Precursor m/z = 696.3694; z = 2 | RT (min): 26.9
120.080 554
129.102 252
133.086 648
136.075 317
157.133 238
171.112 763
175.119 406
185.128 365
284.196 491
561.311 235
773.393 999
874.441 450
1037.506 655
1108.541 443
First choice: VALAYTPDTVWR
Confidence: 99%
Could also be: none in contention
Precursor mass error: -0.2 ppm | Intensity explained: 79% | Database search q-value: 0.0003 | Precursor neutral mass: 1390.724 Da | Stretches of unproven order: V1-A2, P7-D8, T9-W11
Fragment ions: 175.119 = y(1), 561.311 = y(4), 773.393 = y(6), 874.441 = y(7), 1037.506 = y(8), 1108.541 = y(9), 171.112 = b(2), 284.196 = b(3), 157.133 = internal-AL-CO, 185.128 = internal-AL, 136.075 = immonium Y

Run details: Metaproteomic analysis of biological traces recovered from historical garments to identify proteins from humans, microbes and other organisms. Thirteen textile samples were analysed. Cleaved with trypsin. These spectra were measured on Orbitrap Astral.